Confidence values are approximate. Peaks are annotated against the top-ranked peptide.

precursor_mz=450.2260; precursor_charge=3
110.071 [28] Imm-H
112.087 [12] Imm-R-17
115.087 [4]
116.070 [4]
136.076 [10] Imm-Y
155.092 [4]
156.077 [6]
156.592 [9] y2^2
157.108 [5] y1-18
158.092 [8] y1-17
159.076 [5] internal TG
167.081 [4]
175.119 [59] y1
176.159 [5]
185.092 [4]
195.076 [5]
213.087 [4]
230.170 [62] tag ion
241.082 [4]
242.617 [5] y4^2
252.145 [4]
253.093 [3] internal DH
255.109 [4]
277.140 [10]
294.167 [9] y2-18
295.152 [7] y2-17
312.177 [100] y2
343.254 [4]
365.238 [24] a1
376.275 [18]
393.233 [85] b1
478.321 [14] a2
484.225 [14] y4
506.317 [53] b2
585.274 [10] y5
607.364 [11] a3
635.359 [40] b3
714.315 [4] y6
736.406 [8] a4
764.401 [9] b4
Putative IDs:
  [TMT6plex]-YLEETGDHR, probability 0.99
PTMs: a TMT 6/10/11-plex tag on the N-terminus
Error: -4.5 ppm
Share of listed intensity explained: 88%
Bond coverage: 7 of 8
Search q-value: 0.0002
From protein: 60S acidic ribosomal protein P0 (CHLRE_12g520500v5, A8J5Z0)
Residues the ladder does not order: G6-D7

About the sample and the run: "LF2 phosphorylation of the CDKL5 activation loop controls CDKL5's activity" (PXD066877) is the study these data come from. The sample analysed here came from Chlamydomonas reinhardtii. Cleavage enzyme: trypsin. Tandem mass spectra were obtained by HCD.